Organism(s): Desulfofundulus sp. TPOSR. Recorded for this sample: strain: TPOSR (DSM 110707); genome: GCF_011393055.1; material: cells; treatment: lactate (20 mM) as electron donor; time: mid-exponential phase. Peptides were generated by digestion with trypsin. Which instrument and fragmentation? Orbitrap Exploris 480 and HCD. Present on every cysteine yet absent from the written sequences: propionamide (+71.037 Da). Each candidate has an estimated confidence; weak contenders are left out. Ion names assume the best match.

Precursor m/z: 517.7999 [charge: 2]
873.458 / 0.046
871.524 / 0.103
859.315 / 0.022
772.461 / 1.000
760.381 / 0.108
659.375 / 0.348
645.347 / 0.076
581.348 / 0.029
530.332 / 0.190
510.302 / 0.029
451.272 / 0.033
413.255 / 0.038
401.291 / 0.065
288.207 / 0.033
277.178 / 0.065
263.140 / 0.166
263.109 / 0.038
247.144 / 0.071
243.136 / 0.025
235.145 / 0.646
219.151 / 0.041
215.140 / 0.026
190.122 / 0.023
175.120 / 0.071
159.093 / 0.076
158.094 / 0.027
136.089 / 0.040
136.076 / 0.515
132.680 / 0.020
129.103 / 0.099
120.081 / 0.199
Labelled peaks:
- y_1, 175.120
- y_2, 288.207
- y_3, 401.291
- y_4, 530.332
- y_5, 659.375
- y_6, 772.461
- y_7, 871.524
- b_2, 263.140
- y_1-17, 158.094
- a_2, 235.145
- internal LE-28, 215.140
- internal LE, 243.136
- Y immonium, 136.076
Potential peptides:
1. YVLEELLR (prob. 0.99)
Modifications: none; Calculated monoisotopic mass: 1033.5808 Da; Precursor error: +4.3 ppm; Share of listed intensity explained: 75%; Cleavages seen: 7 of 7; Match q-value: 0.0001; Observed mass: 1033.585 Da